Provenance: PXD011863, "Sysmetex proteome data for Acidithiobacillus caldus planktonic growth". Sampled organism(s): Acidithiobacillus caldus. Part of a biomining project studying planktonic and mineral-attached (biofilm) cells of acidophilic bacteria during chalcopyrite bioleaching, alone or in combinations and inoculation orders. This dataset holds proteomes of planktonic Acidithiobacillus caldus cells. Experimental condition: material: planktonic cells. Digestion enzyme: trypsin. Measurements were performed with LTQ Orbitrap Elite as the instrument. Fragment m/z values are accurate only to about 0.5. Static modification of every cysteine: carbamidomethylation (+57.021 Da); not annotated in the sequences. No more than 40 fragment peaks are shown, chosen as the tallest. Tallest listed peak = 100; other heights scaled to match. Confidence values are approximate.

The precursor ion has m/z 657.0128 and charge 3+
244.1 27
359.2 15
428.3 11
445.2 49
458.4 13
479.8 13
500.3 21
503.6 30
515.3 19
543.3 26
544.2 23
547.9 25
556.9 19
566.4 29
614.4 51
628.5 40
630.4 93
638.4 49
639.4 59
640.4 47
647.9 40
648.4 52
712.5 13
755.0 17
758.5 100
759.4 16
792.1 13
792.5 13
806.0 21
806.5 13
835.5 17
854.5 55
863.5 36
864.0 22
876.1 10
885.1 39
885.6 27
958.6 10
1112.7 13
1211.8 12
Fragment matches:
y2 +PK 244.1
y3 +D 359.2
y4 +V 458.4
y6 +GD 630.4
y7 +Q 758.5
y9 +TV 958.6
y9++ 479.8
y10++ +A 515.3
y15++ 792.1
y16++ +S 835.5
y17++ +V 885.1
b5 500.3
b6 +K 628.5
b11 1112.7
b11++ 556.9
b12 +V 1211.8
b16++ 806.0
b17++ +D 863.5
y17-H2O++ 876.1
b11-H2O++ 547.9
b17-H2O++ 854.5
y7 isotope 759.4
Rank 1: AEVSLKPSQATVQGDVDPK (0.99)
Formula: C84H141N23O31
Mass error: +0.1 ppm
Share of listed intensity explained: 52%
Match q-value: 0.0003
Source protein: Heavy metal-binding protein (BAE27_07235, A0A1E7YN78)
Position in protein: 33-51
Protein's organism: Acidithiobacillus caldus
Order taken from the database: A1-E2, P7-Q9, G14-D15, P18-K19